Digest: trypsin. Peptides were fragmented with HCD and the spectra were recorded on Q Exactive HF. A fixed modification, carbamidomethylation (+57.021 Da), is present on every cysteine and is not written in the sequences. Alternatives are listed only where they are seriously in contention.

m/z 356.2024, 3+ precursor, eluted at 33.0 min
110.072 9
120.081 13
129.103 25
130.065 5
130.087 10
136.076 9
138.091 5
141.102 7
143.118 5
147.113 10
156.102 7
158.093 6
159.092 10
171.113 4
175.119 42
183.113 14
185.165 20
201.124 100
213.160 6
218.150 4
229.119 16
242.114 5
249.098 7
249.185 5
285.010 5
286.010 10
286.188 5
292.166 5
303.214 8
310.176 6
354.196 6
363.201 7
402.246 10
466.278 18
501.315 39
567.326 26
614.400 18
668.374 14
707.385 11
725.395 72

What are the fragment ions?
m/z 175.119: y1+ +R
m/z 303.214: y2+ +K
m/z 466.278: y3+ +Y
m/z 567.326: y4+ +T
m/z 668.374: y5+ +T
m/z 725.395: y6+ +G
m/z 363.201: y6++
m/z 229.119: b2+ +ID
m/z 158.093: y1-NH3+
m/z 286.188: y2-NH3+
m/z 707.385: y6-H2O+
m/z 354.196: y6-H2O++
m/z 201.124: a2+
m/z 143.118: LG-CO internal
m/z 171.113: LG internal
m/z 292.166: YK internal
m/z 136.076: imm Y

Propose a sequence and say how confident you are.
IDLGTTYKR (0.99)

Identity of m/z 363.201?
You are looking at y6++ at m/z 363.201, which corresponds to the last 6 residues (GTTYKR), charge 2+.

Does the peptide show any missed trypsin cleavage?
After K8; 1 in total.

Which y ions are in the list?
y1, y2, y3, y4, y5 and y6.

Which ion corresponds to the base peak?
Peak at m/z 201.124, assigned a2+: the first 2 residues (ID), charge 1+, minus CO.